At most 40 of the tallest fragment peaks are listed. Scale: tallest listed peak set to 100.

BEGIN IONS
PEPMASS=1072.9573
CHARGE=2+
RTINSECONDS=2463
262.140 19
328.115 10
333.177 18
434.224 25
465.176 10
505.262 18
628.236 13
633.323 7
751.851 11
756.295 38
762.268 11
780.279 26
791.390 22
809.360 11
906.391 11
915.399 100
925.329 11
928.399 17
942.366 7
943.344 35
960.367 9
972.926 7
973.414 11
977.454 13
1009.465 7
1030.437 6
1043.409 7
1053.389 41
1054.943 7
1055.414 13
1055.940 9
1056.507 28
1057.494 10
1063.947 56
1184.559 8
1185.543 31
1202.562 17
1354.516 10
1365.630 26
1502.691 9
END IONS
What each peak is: 262.140 (y2), 328.115 (internal DPD), 333.177 (y3), 434.224 (y4), 465.176 (internal PDDH), 505.262 (y5), 628.236 (internal PDDHY), 633.323 (y6), 751.851 (y14++), 756.295 (internal PDDHYQ), 762.268 (b7-H2O), 780.279 (b7), 791.390 (y8), 809.360 (y15++), 906.391 (y17-H2O++), 915.399 (y17++), 925.329 (b8-H2O), 943.344 (b8), 977.454 (y10), 1053.389 (b9-H2O), 1063.947 (p-H2O++), 1184.559 (y12-H2O), 1185.543 (y12-NH3), 1202.562 (y12), 1354.516 (b12), 1365.630 (y13), 1502.691 (y14)
Best candidate: EADPDDHYQPGEGTQATADK (high)
Modifications: none | Molecular formula: C88H129N25O38 | Explained intensity: 82% | Bonds covered: 12 of 19 | Organism: Homo sapiens

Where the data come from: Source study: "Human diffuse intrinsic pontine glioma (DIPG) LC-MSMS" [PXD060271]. The sample was sourced from Homo sapiens. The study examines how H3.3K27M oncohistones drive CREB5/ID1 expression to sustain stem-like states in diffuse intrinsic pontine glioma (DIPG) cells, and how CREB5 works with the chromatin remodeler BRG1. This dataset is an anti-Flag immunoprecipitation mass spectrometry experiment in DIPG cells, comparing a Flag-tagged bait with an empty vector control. The peptides come from proteins digested with trypsin. Data were collected with HCD fragmentation on Q Exactive HF.